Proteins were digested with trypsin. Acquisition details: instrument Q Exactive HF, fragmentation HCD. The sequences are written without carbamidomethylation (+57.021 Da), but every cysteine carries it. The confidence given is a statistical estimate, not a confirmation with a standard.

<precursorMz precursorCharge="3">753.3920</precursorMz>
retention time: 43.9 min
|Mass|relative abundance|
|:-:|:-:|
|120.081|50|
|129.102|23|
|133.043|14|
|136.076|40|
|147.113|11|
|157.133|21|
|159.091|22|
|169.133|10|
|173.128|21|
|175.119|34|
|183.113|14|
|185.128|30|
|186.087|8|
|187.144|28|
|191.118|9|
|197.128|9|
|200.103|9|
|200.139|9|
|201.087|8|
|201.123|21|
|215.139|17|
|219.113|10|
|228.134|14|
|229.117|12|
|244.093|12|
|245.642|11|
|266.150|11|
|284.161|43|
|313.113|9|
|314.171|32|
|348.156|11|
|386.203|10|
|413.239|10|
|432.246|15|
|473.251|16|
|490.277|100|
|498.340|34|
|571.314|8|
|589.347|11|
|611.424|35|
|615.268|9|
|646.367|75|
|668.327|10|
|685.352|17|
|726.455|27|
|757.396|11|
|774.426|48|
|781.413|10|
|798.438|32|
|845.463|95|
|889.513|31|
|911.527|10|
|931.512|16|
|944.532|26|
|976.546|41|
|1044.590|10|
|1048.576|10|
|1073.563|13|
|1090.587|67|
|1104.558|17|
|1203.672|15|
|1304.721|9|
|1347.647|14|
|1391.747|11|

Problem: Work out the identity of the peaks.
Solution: 175.119 y1 +R, 490.277 y4 +PFA, 245.642 y4 2+, 589.347 y5 +V, 646.367 y6 +G, 774.426 y7 +Q, 845.463 y8 +A, 944.532 y9 +V, 1104.558 y10 +C, 1347.647 y12 +DQ, 185.128 b2 +LA, 314.171 b3 +E, 413.239 b4 +V, 685.352 b7 +SNA, 798.438 b8 +I, 911.527 b9 +I, 473.251 y4-NH3, 757.396 y7-NH3, 668.327 b7-NH3, 781.413 b8-NH3, 157.133 a2, 169.133 internal VP-CO, 186.087 internal NA, 191.118 internal FA-CO, 197.128 internal VP, 200.103 internal AQ, 201.087 internal AE, 201.123 internal EV-CO, 219.113 internal FA, 229.117 internal EV, 244.093 internal DQ, 386.203 internal SNAI, 120.081 imm F, 133.043 imm C(cam)

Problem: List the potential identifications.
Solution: LAEVSNAIIDQCVAQGVPFAR
Assignment confidence: very strong, 99%

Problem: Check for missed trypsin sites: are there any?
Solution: No.

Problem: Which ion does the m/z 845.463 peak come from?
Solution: m/z 845.463, ion y8, the last 8 residues (AQGVPFAR), charge 1+.